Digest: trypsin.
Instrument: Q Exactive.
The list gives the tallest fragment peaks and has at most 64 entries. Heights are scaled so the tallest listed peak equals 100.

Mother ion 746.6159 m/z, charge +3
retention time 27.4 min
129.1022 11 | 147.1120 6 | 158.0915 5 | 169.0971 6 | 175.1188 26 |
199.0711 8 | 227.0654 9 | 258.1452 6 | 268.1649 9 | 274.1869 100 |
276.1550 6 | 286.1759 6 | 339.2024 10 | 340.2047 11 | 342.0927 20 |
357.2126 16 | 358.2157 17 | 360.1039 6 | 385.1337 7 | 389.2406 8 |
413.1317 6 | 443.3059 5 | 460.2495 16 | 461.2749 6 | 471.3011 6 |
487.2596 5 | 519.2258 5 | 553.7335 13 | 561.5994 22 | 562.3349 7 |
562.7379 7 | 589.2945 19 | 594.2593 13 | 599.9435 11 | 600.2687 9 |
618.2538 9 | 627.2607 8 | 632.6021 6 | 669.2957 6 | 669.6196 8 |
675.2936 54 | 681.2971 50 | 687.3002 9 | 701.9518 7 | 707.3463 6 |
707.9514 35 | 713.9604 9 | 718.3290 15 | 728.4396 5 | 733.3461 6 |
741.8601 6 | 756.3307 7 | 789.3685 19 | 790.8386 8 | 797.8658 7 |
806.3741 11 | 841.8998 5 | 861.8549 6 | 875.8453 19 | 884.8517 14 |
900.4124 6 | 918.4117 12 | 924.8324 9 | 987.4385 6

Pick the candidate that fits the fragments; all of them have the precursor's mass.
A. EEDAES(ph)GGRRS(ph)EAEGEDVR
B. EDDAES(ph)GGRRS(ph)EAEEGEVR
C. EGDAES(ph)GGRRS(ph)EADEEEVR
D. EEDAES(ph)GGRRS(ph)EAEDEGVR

Answer: B

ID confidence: 99%
Peak annotations: {"y1-NH3+": 158.09, "y1+": 175.12, "b2-H2O+": 227.07, "y2+": 274.19, "b3-H2O+": 342.09, "b3+": 360.10, "b4-H2O+": 413.13, "y4+": 460.25, "y5+": 589.29, "y13-H3PO4++": 707.35, "parent-H3PO4+++": 713.96, "y6+": 718.33, "y13++": 756.33, "y7+": 789.37, "y14-H3PO4++": 790.84, "y8-H2O+": 900.41, "y8+": 918.41, "y9-H3PO4+": 987.44}